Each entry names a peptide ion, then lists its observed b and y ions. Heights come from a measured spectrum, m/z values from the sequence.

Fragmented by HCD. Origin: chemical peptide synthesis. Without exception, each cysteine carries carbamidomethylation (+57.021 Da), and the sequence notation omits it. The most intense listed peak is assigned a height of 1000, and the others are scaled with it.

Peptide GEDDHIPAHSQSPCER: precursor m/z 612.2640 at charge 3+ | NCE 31
175.1190, 103 = y1; 187.0713, 184 = b2; 486.7121, 288 = b9++; 500.7169, 232 = y8++;
530.2281, 206 = b10++; 554.1841, 359 = b5; 561.2449, 333 = y4; 584.7618, 1000 = y10++;
594.2574, 287 = b11++; 641.3038, 289 = y11++; 648.2770, 497 = y5; 667.2682, 455 = b6;
776.3356, 348 = y6; 824.8603, 206 = y14++; 835.3581, 308 = b8; 863.3676, 729 = y7;
1168.5164, 121 = y10

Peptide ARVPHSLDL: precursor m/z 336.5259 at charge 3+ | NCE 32
132.1019, 326 = y1; 228.1455, 211 = b2; 281.1664, 1000 = b5++; 324.6824, 770 = b6++;
327.2139, 281 = b3; 381.2245, 129 = b7++; 424.2667, 321 = b4; 438.7379, 163 = b8++;
561.3256, 220 = b5; 648.3576, 53 = b6

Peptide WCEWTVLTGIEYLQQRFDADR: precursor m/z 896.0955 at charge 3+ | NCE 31
175.1190, 370 = y1; 347.1172, 447 = b2; 361.1830, 364 = y3; 476.1598, 394 = b3;
623.2784, 26 = y5; 656.3256, 118 = y10++; 662.2391, 53 = b4; 720.8469, 80 = y11++;
763.2868, 34 = b5; 777.3890, 87 = y12++; 805.8997, 534 = y13++; 856.4235, 677 = y14++;
912.9656, 1000 = y15++; 962.4998, 645 = y16++; 1013.0236, 978 = y17++; 1106.0632, 657 = y18++;
1170.5846, 897 = y19++; 1250.5999, 256 = y20++

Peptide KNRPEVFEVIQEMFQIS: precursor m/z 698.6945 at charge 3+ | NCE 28
106.0499, 127 = y1; 219.1339, 375 = y2; 347.1925, 50 = y3; 500.7642, 32 = b8++;
550.2984, 99 = b9++; 606.8404, 143 = b10++; 670.8697, 315 = b11++; 735.3910, 788 = b12++;
800.9113, 775 = b13++; 874.4454, 429 = b14++; 926.4691, 41 = y15++; 938.4747, 1000 = b15++;
983.4906, 44 = y16++; 995.0168, 70 = b16++

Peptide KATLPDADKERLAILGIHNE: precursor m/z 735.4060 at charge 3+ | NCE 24
148.0604, 488 = y1; 200.1394, 147 = b2; 262.1034, 185 = y2; 399.1623, 281 = y3;
414.2711, 272 = b4; 613.3304, 86 = b11++; 626.3508, 153 = b6; 682.3519, 186 = y6;
696.9016, 345 = y12++; 761.9330, 168 = b14++; 789.9335, 287 = y14++; 812.4149, 214 = b8;
818.4750, 160 = b15++; 895.9734, 1000 = y16++; 903.5278, 472 = b17++; 952.5154, 173 = y17++;
972.0573, 341 = b18++; 1003.0393, 446 = y18++; 1038.5579, 394 = y19++

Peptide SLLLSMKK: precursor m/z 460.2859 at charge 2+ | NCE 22
147.1128, 87 = y1; 201.1234, 578 = b2; 275.2078, 25 = y2; 314.2074, 292 = b3;
360.2278, 322 = y6++; 406.2483, 36 = y3; 416.7699, 87 = y7++; 427.2915, 56 = b4;
493.2803, 343 = y4; 514.3235, 12 = b5; 606.3643, 575 = y5; 645.3640, 21 = b6;
719.4484, 1000 = y6; 773.4590, 15 = b7; 832.5325, 6 = y7

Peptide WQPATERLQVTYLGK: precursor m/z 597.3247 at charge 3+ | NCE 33
147.1128, 65 = y1; 204.1343, 205 = y2; 315.1452, 147 = b2; 317.2183, 98 = y3;
480.2816, 44 = y4; 539.3244, 13 = y9++; 581.3293, 43 = y5; 603.8457, 8 = y10++;
605.3224, 2 = b10++; 654.3695, 47 = y11++; 680.3978, 18 = y6; 689.8881, 68 = y12++;
738.4145, 1000 = y13++; 793.9199, 129 = b13++; 802.4437, 15 = y14++; 808.4564, 7 = y7;
822.4307, 3 = b14++; 921.5404, 7 = y8; 1077.6415, 4 = y9; 1307.7318, 8 = y11;
1378.7689, 2 = y12